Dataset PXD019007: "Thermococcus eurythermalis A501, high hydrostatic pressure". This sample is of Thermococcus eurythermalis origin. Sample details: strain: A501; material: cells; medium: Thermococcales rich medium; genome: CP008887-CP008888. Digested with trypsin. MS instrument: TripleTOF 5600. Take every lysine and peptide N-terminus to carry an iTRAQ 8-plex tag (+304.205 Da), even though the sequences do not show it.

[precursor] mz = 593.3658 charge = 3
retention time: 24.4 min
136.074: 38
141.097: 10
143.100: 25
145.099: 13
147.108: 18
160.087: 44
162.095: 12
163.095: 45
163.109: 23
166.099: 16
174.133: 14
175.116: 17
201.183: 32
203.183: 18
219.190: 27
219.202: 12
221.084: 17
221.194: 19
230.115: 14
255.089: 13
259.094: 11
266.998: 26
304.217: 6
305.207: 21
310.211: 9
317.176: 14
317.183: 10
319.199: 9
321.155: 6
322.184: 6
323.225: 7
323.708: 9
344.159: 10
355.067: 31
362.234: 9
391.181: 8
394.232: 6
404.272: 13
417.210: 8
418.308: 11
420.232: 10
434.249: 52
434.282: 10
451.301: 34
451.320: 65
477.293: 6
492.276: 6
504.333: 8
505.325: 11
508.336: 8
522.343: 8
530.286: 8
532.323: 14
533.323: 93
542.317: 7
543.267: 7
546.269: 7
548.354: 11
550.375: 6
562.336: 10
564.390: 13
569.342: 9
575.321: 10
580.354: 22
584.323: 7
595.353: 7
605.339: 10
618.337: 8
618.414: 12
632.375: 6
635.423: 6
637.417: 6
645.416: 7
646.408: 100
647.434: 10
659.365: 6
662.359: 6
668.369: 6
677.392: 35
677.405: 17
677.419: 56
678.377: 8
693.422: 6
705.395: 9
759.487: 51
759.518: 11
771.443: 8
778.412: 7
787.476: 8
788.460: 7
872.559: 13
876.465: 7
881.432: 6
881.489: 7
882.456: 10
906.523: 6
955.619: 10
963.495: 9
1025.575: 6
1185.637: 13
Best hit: EVIIITQPEK (confidence 99%)
Modified residues: only the fixed ones
Calculated mass: 1777.0811 Da
Share of listed intensity explained: 32%
Bond coverage: 8 of 9
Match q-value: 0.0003
Taxon: Thermococcus eurythermalis
Measured neutral mass: 1777.076 Da
Order taken from the database: T6-Q7
Identified fragments:
ion	m/z
y4-H2O++	394.232
b1	434.249
y1	451.320
a2	505.325
b2	533.323
y2	580.354
a3	618.414
b3	646.408
y3	677.419
b4	759.487
y4-H2O	787.476
y4-NH3	788.460
b5	872.559
y5	906.523
b6-H2O	955.619